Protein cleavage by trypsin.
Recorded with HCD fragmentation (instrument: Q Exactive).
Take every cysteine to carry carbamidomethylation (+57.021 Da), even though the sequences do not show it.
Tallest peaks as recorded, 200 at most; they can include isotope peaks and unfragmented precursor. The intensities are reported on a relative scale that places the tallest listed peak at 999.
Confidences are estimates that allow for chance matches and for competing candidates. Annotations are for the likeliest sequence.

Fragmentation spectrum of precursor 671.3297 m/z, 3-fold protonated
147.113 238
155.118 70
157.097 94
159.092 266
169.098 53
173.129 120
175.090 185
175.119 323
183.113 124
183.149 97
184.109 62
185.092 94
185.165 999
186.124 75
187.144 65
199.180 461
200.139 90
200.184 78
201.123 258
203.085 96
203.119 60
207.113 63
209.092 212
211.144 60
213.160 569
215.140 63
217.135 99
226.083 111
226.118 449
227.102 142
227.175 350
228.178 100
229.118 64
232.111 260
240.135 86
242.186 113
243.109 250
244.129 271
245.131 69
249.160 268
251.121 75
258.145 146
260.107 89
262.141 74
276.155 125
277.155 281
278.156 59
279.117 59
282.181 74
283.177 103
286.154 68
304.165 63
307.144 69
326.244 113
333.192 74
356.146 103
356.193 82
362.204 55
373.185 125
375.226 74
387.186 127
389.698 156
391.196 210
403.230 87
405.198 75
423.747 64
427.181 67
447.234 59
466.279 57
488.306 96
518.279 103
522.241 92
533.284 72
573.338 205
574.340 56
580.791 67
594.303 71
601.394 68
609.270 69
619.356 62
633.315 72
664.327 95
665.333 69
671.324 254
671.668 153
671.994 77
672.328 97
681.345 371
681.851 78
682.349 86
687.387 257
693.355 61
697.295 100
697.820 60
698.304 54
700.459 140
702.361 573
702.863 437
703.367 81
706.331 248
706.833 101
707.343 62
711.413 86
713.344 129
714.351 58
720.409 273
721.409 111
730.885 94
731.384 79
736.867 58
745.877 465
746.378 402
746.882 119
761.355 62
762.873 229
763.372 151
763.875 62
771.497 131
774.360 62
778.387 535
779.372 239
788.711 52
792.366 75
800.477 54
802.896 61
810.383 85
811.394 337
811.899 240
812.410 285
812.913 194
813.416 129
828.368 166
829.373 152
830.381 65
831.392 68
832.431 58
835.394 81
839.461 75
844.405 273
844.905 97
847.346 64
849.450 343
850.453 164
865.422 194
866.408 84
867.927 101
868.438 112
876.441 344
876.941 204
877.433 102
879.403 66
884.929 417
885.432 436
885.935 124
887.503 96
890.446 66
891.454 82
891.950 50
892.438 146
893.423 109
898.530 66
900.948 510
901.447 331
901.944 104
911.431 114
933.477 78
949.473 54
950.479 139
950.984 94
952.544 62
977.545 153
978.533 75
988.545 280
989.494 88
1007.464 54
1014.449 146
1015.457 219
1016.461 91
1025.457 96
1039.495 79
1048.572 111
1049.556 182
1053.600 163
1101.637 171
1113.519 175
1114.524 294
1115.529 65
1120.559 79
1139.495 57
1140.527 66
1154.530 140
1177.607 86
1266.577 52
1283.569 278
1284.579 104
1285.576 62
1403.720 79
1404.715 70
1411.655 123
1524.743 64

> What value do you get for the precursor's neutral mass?
Subtract 1.00728 from the m/z and multiply the result by 3: 2010.967 Da.

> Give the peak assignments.
y1	175.119
y3	403.230
y5	573.338
y6	720.409
y7	849.450
y8	977.545
y9	1048.572
y10	1177.607
y12	1403.720
y12++	702.361
y13++	745.877
y14++	811.394
y15++	884.929
b2	244.129
b3	391.196
b4	522.241
b5	609.270
b6	706.331
y7-NH3	832.431
y10-NH3++	580.791
y12-H2O++	693.355
y13-H2O++	736.867
y14-NH3++	802.896
b2-H2O	226.118
b2-NH3	227.102
b3-H2O	373.185
int(PEE)	356.146
int(PEEA)	427.181
b2 isotope	245.131
y5 isotope	574.340
y12++ isotope	702.863
y12++ 2nd isotope	703.367
y6 isotope	721.409
y13++ isotope	746.378
y13++ 2nd isotope	746.882
y14++ isotope	811.899
y7 isotope	850.453
y15++ isotope	885.432
y15++ 2nd isotope	885.935
y12 isotope	1404.715

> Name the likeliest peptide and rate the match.
DKFMSPEEAKEFGLIDR [99%]
Probably mixed in: IVLYLKEDQTEYLEEK [z=3] - y1 147.113, b2 213.160, y2 276.155, b3 326.244, y3 405.198, y4 518.279, y5 681.345, y6 810.383, y7 911.431, y8 1039.495, y10 1283.569, y11 1411.655, y12 1524.743